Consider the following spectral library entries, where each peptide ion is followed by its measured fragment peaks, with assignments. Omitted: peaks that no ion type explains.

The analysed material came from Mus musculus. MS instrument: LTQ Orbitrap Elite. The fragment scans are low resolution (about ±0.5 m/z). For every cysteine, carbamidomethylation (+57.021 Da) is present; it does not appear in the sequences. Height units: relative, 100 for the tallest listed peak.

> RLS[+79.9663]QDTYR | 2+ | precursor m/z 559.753
175.1 5 y1
270.2 8 b2
339.3 7 b3-H3PO4
422.2 15 y3-NH3
439.3 53 y3
440.2 12 y3 M+1
467.3 6 b4-H3PO4
550.5 100 p-H2O^2+
565.3 5 b4
582.3 43 b5-H3PO4
583.3 12 b5-H3PO4 M+1
665.3 5 y5-NH3
680.2 11 b5
682.3 10 y5
751.4 7 y6-H3PO4
846.4 8 b7-H3PO4
Confidence in the match: 0.99

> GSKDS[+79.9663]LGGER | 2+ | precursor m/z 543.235
175.3 7 y1
255.2 7 b3-H2O
361.2 7 y3
370.2 9 b4-H2O
388.3 19 b4
418.3 30 y4
419.2 8 y4 M+1
422.5 58 y8-H3PO4^2+
471.3 49 y8^2+
531.6 47 y5
534.3 100 p-H2O^2+
570.3 10 b6-H3PO4
600.3 28 y6-H3PO4
601.2 11 y6-H3PO4 M+1
698.3 16 y6
699.3 6 y6 M+1
715.3 67 y7-H3PO4
716.3 22 y7-H3PO4 M+1
813.3 18 y7
814.4 7 y7 M+1
843.4 6 y8-H3PO4
Confidence in the match: 0.99